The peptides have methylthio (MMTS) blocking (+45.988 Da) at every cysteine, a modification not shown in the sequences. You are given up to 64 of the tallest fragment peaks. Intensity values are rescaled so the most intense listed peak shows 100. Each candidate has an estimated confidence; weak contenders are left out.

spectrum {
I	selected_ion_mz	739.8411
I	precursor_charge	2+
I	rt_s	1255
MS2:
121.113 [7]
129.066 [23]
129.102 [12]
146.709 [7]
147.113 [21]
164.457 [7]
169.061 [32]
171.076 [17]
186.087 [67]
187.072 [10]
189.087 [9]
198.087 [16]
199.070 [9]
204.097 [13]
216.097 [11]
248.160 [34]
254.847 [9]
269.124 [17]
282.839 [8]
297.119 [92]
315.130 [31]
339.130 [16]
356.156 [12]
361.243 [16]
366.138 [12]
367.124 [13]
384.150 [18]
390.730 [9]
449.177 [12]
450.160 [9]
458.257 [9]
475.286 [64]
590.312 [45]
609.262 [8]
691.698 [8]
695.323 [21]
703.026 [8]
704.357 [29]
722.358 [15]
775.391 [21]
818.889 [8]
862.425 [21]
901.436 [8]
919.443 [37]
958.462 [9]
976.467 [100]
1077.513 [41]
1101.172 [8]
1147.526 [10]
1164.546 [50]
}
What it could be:
1. EGQSTGGSANN[Deamidated]NLTK	90%
2. EGQSTGGSANNN[Deamidated]LTK	5%
The peaks do not settle the modification site.
Modified residues: deamidation on N11
Formula: C57H95N19O27
Backbone bonds with an ion: 13 of 14
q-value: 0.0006
Observed mass: 1477.668 Da
Stretches of unproven order: E1-G2
Annotation for the first candidate:
976.467 → y10
297.119 → b3-H2O
186.087 → GQ internal
475.286 → y4
1164.546 → y12
590.312 → y5
1077.513 → y11
919.443 → y9
248.160 → y2
169.061 → b2-H2O
315.130 → b3
704.357 → y6
862.425 → y8
147.113 → y1
775.391 → y7
384.150 → b4-H2O
171.076 → ST-H2O internal
198.087 → QS-H2O internal
361.243 → y3
129.102 → y1-H2O
216.097 → QS internal
1147.526 → y12-NH3
187.072 → b2
458.257 → y4-NH3
958.462 → y10-H2O
189.087 → ST internal
901.436 → y9-H2O

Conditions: Taxon: Marchantia polymorpha. Cleaved with trypsin. Instrument used: Orbitrap Exploris 480. Fragmentation used: HCD.